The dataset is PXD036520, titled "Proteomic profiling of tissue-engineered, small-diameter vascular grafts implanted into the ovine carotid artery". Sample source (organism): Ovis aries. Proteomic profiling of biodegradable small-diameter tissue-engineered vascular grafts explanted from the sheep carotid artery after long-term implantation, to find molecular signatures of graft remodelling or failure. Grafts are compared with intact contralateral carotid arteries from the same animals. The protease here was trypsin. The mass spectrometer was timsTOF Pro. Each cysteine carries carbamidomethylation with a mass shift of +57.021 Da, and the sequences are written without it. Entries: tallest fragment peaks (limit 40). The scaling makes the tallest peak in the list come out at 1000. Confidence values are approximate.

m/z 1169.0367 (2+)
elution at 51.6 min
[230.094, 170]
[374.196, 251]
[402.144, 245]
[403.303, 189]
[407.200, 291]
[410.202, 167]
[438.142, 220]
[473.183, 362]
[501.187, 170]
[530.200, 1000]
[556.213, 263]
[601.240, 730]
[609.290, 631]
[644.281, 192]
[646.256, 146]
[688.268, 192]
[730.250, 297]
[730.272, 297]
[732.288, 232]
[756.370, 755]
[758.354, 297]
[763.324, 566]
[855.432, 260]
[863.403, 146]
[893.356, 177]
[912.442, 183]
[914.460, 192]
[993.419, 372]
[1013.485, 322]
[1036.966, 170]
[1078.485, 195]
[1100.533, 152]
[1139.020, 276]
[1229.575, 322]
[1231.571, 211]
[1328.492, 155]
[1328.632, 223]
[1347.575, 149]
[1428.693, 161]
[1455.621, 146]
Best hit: WGDAGVEYMVESTGVFTTMEK
Match probability: 90%
Modified residues: none
Elemental formula: C103H153N23O35S2
Matched intensity: 27%
Bonds covered: 9 of 20
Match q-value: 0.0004
Precursor neutral mass: 2336.059 Da
Assigned peaks:
407.200	y3
609.290	y5
756.370	y6
855.432	y7
912.442	y8
1013.485	y9
1100.533	y10
1229.575	y11
1328.632	y12